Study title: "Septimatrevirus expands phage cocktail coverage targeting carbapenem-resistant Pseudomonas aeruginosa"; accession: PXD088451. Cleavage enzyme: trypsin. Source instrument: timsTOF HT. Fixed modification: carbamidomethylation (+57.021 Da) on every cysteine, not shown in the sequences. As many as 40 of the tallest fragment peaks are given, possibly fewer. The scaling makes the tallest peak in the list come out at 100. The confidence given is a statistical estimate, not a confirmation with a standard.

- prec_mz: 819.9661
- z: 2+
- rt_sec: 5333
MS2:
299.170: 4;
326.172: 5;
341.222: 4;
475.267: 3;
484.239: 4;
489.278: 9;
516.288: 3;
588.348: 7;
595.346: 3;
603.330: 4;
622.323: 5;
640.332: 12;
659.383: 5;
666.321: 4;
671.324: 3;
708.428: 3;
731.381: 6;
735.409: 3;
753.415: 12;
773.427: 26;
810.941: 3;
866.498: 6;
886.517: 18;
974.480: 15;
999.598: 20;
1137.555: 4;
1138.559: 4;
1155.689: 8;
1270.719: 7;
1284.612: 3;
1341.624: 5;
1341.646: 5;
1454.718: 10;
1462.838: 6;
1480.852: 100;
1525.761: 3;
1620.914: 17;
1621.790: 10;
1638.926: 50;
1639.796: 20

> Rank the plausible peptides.
GTPIDGVLINAVASVGR
Confidence: very strong
Runners-up: nothing close

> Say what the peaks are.
489.278 (y5), 588.348 (y6 +V), 659.383 (y7 +A), 773.427 (y8 +N), 886.517 (y9 +I), 999.598 (y10 +L), 1155.689 (y12 +GV), 1270.719 (y13 +D), 1480.852 (y15 +PI), 484.239 (b5), 640.332 (b7 +GV), 753.415 (b8 +L), 866.498 (b9 +I), 1462.838 (y15-H2O), 622.323 (b7-H2O), 735.409 (b8-H2O), 1638.926 (p), 299.170 (internal INA), 326.172 (internal PID), 341.222 (internal LIN), 595.346 (internal PIDGVL)

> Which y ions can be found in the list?
y5, y6, y7, y8, y9, y10, y12, y13 and y15.

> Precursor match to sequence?
The calculated m/z is 819.9623, so the error is +4.6 ppm.

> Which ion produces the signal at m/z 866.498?
The peak at m/z 866.498 belongs to b9, i.e. the first 9 residues (GTPIDGVLI), charge 1+.

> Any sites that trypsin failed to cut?
No, none.